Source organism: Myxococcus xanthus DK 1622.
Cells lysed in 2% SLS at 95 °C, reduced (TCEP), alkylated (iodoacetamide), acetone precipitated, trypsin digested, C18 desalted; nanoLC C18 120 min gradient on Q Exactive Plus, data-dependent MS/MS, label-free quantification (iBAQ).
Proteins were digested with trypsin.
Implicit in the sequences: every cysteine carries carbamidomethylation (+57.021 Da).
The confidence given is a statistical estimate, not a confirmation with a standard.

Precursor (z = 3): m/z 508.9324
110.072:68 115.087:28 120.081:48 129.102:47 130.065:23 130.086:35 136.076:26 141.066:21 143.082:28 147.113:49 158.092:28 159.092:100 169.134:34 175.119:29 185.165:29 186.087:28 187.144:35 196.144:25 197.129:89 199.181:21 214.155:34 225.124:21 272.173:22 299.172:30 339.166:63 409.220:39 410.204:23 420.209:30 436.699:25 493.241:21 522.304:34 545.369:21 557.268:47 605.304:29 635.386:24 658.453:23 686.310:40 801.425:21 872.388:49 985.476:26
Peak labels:
147.113 y1 +K
420.209 y4 +SAD
557.268 y5 +H
686.310 y6 +E
872.388 y7 +W
436.699 y7^2
985.476 y8 +L
493.241 y8^2
129.102 y1-18
130.086 y1-17
225.124 b2-17
339.166 b3-17
409.220 b4-18
410.204 b4-17
522.304 b5-18
635.386 b6-18
214.155 a2
158.092 int NA-28
186.087 int NA
299.172 int LNA
110.072 imm(H)
159.092 imm(W)
Likeliest peptide: QLNALLWEHSADK 99%
Modifications: none; Elemental formula: C68H105N19O21; Calculated monoisotopic mass: 1523.7732 Da; Mass error: +1.4 ppm; Intensity explained: 61%; Bond coverage: 6 of 12; Protein's organism: Myxococcus xanthus; Stretches of unproven order: Q1-L5, S10-D12